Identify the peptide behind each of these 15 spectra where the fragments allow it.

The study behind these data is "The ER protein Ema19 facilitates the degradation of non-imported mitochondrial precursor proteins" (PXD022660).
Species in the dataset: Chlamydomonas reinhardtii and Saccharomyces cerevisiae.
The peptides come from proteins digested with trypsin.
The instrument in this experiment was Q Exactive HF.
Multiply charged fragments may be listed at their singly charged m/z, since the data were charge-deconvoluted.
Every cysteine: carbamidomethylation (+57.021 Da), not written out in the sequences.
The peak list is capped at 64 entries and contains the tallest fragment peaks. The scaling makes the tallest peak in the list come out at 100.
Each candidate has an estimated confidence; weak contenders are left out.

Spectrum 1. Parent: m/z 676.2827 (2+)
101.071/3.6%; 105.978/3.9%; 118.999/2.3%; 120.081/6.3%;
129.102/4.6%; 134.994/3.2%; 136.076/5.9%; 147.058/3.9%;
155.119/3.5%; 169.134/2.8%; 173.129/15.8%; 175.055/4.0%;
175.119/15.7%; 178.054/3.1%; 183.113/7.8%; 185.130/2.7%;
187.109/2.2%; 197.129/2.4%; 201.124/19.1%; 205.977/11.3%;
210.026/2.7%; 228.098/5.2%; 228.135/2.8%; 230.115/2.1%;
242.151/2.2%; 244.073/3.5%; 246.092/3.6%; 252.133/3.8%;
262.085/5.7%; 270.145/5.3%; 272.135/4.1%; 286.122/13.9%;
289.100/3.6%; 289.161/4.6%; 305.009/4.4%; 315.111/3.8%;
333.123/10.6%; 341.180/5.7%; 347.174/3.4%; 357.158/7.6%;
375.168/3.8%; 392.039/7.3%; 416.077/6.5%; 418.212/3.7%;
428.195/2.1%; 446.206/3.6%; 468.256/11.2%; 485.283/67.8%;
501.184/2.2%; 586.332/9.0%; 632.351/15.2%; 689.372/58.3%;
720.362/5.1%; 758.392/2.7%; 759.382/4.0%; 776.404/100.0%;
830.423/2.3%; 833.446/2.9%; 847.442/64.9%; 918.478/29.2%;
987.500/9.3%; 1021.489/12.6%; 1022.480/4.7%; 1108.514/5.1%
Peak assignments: no assignments
Candidates, best first: no confident match

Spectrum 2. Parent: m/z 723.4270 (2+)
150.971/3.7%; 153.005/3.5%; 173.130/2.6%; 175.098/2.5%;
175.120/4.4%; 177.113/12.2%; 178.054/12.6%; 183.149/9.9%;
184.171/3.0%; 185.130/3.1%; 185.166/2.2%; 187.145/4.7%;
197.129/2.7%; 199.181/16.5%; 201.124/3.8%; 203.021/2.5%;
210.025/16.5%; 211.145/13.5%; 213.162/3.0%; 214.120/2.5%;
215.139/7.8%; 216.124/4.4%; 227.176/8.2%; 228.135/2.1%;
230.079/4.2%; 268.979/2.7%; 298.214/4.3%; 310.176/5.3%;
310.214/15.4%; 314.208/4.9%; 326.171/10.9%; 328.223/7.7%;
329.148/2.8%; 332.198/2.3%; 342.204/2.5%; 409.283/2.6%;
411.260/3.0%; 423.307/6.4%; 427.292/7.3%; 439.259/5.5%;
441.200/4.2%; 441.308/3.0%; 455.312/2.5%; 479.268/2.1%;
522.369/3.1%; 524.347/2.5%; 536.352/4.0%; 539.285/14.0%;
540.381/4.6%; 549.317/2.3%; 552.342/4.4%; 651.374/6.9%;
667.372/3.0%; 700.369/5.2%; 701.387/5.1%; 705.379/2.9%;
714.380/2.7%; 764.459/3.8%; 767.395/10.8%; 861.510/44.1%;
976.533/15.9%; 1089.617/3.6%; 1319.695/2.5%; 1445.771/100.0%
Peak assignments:
| m/z | ion |
|---|---|
| 175.12 | y1 +R |
| 976.53 | y9 |
| 1089.62 | y10 +I |
| 201.12 | b2 +LS |
| 701.39 | y6-H2O |
| 173.13 | a2 |
Candidates, best first: {"LSRIGISSLEKSR": "40%", "LTILQRM(+15.99)ERLR via the M+1 peak": "15%", "none of these": "45%"}
More than one sequence is compatible with the scan.

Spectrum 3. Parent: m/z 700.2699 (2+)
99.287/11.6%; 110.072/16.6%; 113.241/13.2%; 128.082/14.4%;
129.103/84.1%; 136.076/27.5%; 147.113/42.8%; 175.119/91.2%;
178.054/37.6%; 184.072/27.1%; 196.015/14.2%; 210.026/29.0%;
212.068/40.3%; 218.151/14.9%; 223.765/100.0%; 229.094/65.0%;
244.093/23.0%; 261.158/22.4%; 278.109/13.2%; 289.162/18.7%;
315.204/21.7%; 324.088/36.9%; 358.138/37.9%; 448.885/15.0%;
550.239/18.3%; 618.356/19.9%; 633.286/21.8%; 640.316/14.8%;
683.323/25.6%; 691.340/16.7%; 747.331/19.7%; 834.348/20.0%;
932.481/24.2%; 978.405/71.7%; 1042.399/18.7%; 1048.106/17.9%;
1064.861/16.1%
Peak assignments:
| m/z | ion |
|---|---|
| 175.12 | y1 +R |
| 289.16 | y2 +N |
| 550.24 | y4 +NM(+15.99) |
| 1042.40 | y9 |
| 229.09 | b2 +NN |
| 358.14 | b3 +E |
| 834.35 | y7-CH4SO |
| 978.41 | y9-CH4SO |
| 212.07 | b2-NH3 |
Candidates, best first: {"NNEGSSNM(+15.99)NM(+15.99)NR": "90%"}
Precursor error: +0.0 ppm
Share of listed intensity explained: 34%
Source protein: High-affinity glutamine permease (GNP1, P48813)

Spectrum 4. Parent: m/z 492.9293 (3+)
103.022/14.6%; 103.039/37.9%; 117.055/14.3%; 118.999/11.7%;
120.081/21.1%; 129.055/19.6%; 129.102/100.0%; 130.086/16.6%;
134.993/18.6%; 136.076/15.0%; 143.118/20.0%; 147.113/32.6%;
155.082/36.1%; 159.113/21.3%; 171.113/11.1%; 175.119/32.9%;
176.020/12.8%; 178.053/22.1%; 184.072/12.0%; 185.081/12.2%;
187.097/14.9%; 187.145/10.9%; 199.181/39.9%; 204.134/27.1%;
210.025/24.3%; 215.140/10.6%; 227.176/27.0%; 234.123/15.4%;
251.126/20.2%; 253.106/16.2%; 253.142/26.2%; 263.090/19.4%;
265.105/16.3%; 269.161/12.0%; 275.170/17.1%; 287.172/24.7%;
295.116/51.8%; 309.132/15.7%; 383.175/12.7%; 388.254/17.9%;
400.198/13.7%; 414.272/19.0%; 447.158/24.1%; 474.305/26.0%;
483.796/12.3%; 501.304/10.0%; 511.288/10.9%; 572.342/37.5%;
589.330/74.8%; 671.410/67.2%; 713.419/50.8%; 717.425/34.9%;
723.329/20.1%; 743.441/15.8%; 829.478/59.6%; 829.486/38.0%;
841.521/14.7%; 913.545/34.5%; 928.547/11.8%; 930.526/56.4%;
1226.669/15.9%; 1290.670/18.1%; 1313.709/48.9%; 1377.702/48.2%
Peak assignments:
| m/z | ion |
|---|---|
| 147.11 | y1 +K |
| 204.13 | y2 +G |
| 275.17 | y3 +A |
| 388.25 | y4 +L |
| 713.42 | y7 +PLD |
| 841.52 | y8 +K |
| 928.55 | y9 +S |
| 1290.67 | y13 |
| 1377.70 | y14 +S |
| 129.10 | y1-H2O |
| 130.09 | y1-NH3 |
| 1226.67 | y13-CH4SO |
| 1313.71 | y14-CH4SO |
| 159.11 | a2 |
Candidates, best first: {"VSGM(+15.99)GTSKPLDLAGK": "99%"}
Precursor error: +0.5 ppm
Share of listed intensity explained: 26%
Source protein: Nucleoporin NUP170 (NUP170, P38181)

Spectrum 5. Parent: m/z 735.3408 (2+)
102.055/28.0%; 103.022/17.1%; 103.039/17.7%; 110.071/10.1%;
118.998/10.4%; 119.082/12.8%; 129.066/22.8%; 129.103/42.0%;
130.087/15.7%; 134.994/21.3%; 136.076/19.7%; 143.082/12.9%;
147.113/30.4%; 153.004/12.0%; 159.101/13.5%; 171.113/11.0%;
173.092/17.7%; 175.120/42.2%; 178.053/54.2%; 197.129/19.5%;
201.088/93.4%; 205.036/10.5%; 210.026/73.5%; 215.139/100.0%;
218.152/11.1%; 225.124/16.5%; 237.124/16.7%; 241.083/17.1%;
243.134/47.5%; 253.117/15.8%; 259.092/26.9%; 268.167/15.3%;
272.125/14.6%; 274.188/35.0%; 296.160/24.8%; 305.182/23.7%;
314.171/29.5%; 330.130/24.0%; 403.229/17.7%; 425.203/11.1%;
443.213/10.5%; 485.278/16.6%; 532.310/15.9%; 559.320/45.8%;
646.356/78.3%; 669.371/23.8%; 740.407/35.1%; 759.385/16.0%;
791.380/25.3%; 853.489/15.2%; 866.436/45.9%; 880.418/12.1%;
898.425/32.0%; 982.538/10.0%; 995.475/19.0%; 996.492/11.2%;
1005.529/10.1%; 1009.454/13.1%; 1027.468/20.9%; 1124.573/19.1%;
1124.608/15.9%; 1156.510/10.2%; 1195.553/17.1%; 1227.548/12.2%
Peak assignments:
| m/z | ion |
|---|---|
| 147.11 | y1 +K |
| 880.42 | y8 |
| 1027.47 | y9 +M(+15.99) |
| 1156.51 | y10 +E |
| 1227.55 | y11 +A |
| 243.13 | b2 +LE |
| 314.17 | b3 +A |
| 443.21 | b4 +E |
| 129.10 | y1-H2O |
| 130.09 | y1-NH3 |
| 1009.45 | y9-H2O |
| 225.12 | b2-H2O |
| 296.16 | b3-H2O |
| 425.20 | b4-H2O |
| 215.14 | a2 |
| 330.13 | int. EAE |
| 102.06 | immonium E |
Candidates, best first: {"LEAEM(+15.99)MAGM(+15.99)EVVK": "45%", "LEAEM(+15.99)M(+15.99)AGMEVVK": "35%", "LEAEMM(+15.99)AGM(+15.99)EVVK": "5%"}
Positional isomers that this scan does not fully resolve.
Source protein: Uncharacterized protein (CHLRE_04g228650v5, A0A2K3DUU4)

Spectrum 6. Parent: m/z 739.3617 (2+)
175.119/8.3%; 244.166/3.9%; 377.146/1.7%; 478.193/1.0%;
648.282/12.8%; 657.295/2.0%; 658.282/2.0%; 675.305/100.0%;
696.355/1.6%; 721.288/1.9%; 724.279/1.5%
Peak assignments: no assignments
Candidates, best first: none found

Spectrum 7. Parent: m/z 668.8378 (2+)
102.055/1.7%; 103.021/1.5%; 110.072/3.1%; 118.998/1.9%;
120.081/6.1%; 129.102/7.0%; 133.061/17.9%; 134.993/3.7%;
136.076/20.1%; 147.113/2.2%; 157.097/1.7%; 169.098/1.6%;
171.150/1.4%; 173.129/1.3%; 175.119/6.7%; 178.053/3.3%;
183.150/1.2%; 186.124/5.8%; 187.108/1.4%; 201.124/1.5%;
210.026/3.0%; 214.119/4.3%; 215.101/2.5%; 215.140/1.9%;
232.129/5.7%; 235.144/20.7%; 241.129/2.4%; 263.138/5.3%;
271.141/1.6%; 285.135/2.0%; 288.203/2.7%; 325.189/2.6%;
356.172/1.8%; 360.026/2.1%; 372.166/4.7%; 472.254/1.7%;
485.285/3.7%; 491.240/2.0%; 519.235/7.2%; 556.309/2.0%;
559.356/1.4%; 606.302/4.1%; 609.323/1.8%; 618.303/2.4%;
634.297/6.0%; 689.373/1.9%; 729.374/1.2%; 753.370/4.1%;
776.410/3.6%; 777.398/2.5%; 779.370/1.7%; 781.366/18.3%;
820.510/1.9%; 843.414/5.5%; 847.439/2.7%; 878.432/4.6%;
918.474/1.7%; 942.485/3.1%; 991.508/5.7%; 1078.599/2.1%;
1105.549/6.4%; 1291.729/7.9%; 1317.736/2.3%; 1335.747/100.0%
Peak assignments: no assignments
Candidates, best first: no confident match

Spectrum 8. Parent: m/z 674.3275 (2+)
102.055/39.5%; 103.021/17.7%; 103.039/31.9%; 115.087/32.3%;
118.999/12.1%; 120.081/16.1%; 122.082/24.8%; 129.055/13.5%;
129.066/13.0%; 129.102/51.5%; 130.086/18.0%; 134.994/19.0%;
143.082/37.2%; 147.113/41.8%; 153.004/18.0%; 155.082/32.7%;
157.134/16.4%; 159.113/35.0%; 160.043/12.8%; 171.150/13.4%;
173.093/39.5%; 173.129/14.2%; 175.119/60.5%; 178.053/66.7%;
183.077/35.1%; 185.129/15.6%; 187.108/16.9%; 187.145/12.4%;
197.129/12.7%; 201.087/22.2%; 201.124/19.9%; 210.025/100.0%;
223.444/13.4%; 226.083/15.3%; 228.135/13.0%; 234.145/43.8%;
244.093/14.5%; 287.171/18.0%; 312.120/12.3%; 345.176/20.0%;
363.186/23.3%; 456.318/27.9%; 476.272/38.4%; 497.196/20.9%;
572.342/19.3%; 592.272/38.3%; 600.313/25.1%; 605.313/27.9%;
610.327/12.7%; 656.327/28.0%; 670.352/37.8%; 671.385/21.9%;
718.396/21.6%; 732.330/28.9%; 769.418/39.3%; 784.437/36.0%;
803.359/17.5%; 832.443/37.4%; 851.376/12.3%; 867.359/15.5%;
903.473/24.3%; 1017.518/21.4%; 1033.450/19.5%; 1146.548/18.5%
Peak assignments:
| m/z | ion |
|---|---|
| 147.11 | y1 +K |
| 234.15 | y2 +S |
| 363.19 | y3 +E |
| 476.27 | y4 +L |
| 605.31 | y5 +E |
| 718.40 | y6 +L |
| 832.44 | y7 +N |
| 903.47 | y8 +A |
| 1017.52 | y9 +N |
| 201.09 | b2 +EA |
| 129.10 | y1-H2O |
| 130.09 | y1-NH3 |
| 345.18 | y3-H2O |
| 183.08 | b2-H2O |
| 312.12 | b3-H2O |
| 497.20 | b5-H2O |
| 102.06 | a1 |
| 173.09 | a2 |
Candidates, best first: {"EAENANLELESK via the M+1 peak": "90%"}
Share of listed intensity explained: 32%

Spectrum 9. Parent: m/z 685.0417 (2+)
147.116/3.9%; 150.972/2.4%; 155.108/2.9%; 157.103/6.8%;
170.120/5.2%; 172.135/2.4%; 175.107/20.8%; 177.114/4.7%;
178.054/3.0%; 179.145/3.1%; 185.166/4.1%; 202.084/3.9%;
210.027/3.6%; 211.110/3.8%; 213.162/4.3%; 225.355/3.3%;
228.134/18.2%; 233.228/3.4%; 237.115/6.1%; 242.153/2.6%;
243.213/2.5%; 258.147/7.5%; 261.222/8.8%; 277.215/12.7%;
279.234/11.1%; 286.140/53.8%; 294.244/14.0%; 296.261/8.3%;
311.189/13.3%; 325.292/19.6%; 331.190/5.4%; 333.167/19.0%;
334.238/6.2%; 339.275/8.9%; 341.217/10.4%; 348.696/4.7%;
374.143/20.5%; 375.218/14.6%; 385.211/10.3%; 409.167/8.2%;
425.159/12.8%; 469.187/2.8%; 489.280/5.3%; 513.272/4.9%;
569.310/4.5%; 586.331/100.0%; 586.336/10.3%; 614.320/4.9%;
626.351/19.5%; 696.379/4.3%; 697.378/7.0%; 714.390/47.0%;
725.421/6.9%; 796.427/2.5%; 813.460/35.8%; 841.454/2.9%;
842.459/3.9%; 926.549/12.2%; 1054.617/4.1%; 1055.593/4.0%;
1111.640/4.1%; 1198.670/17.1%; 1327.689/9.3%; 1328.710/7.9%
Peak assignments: no assignments
Candidates, best first: none found

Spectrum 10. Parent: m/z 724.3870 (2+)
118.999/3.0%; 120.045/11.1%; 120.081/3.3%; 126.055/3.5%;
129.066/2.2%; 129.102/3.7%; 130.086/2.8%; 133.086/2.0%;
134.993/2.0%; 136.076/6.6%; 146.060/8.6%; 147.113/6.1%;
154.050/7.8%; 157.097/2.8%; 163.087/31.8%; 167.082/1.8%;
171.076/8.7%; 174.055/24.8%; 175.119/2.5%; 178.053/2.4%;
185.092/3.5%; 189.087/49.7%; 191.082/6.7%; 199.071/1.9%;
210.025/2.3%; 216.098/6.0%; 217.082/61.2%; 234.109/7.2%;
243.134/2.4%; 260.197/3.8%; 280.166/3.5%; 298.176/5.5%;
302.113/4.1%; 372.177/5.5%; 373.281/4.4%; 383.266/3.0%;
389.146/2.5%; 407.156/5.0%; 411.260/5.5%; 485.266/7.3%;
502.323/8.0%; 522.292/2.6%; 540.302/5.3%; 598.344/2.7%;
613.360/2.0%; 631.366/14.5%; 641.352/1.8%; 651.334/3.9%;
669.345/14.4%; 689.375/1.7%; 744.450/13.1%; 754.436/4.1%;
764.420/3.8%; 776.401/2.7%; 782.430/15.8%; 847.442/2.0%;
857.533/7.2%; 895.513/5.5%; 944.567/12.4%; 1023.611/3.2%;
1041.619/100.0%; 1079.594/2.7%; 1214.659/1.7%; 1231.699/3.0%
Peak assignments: no assignments
Candidates, best first: no reliable match

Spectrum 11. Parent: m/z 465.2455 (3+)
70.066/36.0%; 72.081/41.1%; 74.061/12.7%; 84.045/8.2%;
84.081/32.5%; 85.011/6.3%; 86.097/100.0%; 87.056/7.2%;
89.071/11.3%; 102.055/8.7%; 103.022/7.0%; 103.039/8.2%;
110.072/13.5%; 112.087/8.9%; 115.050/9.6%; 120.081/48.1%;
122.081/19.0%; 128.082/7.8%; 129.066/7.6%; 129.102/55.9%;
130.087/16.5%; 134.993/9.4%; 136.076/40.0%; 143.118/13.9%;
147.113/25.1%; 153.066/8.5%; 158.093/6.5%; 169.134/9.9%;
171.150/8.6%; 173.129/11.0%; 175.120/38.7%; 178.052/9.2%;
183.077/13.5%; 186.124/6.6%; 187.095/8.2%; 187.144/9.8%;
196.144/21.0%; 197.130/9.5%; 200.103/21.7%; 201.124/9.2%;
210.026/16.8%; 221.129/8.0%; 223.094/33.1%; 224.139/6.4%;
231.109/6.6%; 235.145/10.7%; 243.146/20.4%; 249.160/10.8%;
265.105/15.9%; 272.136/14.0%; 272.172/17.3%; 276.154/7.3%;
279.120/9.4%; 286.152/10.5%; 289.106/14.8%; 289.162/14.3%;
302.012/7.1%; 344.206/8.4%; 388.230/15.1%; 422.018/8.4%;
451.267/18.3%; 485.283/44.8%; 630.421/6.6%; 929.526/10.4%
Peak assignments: no assignments
Candidates, best first: unknown

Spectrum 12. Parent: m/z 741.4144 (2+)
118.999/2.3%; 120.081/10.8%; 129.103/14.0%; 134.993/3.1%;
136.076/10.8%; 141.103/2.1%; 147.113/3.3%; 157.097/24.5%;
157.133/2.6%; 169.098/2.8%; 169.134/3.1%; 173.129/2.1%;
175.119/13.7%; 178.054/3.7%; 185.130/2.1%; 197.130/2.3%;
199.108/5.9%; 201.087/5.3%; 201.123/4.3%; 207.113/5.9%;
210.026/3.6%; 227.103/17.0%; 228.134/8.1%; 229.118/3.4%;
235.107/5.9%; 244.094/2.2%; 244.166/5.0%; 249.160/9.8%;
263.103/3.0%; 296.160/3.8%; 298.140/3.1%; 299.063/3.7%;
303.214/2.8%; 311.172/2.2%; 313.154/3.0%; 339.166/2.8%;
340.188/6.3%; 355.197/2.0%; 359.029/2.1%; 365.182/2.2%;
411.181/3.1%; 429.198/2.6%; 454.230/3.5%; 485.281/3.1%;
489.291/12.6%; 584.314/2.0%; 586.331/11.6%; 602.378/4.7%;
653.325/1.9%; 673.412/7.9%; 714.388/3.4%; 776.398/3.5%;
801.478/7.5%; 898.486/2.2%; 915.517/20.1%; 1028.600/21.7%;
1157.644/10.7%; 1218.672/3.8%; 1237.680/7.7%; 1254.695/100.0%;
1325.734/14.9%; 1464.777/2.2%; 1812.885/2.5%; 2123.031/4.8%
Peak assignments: no assignments
Candidates, best first: no confident match

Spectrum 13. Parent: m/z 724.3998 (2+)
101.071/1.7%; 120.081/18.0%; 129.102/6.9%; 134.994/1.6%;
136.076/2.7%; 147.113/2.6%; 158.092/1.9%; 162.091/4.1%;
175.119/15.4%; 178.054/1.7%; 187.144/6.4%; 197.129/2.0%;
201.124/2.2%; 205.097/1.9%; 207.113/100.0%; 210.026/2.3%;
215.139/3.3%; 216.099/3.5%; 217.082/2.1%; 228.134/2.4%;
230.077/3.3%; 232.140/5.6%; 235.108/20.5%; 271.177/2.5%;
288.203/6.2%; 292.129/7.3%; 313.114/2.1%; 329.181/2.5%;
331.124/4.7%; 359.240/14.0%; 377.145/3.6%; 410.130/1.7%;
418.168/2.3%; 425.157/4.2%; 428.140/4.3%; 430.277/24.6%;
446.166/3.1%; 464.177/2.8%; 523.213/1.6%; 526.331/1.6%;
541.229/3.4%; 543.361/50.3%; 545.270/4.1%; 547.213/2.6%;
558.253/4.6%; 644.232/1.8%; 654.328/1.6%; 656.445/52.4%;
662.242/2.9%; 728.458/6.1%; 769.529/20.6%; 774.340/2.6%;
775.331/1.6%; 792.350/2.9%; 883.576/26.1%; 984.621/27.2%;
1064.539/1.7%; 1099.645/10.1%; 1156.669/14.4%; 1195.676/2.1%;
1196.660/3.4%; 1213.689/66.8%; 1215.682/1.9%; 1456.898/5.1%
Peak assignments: no assignments
Candidates, best first: unassigned

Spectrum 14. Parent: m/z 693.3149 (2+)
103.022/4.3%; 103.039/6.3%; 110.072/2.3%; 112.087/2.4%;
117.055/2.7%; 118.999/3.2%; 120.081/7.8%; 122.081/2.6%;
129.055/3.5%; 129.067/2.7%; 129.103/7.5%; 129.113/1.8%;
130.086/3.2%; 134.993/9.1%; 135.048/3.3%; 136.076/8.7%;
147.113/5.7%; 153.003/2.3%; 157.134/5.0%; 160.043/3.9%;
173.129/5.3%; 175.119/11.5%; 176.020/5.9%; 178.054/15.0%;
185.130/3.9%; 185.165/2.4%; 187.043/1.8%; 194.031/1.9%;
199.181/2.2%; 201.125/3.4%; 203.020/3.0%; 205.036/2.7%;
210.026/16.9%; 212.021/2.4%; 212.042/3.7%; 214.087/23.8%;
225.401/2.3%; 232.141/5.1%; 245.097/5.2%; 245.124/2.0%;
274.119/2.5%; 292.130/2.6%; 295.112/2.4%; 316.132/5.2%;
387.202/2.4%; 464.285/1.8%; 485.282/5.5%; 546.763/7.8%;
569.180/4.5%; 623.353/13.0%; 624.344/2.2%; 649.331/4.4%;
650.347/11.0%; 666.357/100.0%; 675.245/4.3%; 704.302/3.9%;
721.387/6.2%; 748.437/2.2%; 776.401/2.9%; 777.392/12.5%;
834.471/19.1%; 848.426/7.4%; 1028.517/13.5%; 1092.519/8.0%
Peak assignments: no assignments
Candidates, best first: not identified

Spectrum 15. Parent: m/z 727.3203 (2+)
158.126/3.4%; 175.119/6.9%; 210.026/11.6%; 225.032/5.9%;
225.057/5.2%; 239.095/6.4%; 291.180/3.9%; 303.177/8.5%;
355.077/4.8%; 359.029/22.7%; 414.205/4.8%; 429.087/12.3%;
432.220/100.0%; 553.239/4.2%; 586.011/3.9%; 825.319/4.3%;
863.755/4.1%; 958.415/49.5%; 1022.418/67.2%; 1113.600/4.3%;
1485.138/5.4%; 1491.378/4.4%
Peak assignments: no assignments
Candidates, best first: no reliable match